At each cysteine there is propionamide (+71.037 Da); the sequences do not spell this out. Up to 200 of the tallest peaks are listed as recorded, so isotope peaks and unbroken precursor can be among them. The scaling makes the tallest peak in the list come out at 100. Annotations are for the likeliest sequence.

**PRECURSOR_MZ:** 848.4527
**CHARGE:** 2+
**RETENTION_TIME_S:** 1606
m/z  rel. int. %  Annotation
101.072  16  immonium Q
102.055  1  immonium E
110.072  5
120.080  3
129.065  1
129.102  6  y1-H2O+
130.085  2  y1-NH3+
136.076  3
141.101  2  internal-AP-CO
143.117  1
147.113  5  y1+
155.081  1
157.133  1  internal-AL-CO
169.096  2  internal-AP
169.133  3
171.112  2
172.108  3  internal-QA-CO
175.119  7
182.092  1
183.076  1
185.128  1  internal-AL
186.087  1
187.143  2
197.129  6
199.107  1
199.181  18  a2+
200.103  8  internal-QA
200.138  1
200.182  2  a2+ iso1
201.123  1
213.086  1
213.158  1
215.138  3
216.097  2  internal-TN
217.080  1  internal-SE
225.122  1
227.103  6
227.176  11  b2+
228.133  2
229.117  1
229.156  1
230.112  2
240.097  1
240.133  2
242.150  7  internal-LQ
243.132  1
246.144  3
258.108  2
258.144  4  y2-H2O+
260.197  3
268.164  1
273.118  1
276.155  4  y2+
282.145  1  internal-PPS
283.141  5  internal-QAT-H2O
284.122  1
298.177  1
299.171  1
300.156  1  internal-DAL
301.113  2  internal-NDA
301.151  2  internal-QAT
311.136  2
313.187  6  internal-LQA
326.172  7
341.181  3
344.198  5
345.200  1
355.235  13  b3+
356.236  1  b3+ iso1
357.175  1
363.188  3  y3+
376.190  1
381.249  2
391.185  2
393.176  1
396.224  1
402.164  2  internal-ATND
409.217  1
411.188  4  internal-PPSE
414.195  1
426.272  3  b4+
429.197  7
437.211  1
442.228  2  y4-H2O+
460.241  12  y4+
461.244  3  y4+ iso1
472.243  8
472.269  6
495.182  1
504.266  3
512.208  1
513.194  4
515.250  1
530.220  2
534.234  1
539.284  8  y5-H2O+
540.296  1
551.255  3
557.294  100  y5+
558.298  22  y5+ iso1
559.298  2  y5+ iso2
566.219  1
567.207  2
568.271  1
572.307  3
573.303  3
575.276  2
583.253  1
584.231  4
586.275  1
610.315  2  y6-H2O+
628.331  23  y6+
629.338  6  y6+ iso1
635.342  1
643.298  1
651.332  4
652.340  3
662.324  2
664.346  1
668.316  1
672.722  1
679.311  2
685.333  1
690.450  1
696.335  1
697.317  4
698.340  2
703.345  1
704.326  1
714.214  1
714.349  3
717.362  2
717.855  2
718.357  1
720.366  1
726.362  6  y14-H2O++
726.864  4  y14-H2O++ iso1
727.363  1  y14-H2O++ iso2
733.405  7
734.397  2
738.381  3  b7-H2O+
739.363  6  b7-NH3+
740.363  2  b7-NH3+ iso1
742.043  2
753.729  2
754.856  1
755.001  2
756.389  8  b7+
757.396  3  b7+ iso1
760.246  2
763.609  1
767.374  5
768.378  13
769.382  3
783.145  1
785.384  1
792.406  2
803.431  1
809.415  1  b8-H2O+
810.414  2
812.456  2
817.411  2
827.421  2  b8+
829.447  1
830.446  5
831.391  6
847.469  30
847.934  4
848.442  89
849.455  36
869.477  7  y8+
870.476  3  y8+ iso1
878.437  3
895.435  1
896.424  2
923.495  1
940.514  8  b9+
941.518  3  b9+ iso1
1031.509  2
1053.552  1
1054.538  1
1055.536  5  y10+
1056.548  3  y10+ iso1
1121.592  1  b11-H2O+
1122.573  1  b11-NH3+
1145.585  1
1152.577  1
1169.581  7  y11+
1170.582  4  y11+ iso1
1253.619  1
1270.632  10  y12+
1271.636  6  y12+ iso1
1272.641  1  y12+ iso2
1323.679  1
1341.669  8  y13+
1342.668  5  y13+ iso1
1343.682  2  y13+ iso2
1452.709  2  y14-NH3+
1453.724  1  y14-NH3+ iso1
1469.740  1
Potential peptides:
  LLQATNDALQAPPSEK: very strong, 99%
Formula: C73H122N20O26
Calculated monoisotopic mass: 1694.8839 Da
Mass error: +4.1 ppm
Explained intensity: 50%
Precursor neutral mass: 1694.891 Da

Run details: Digestion: trypsin. Instrument used: Q Exactive.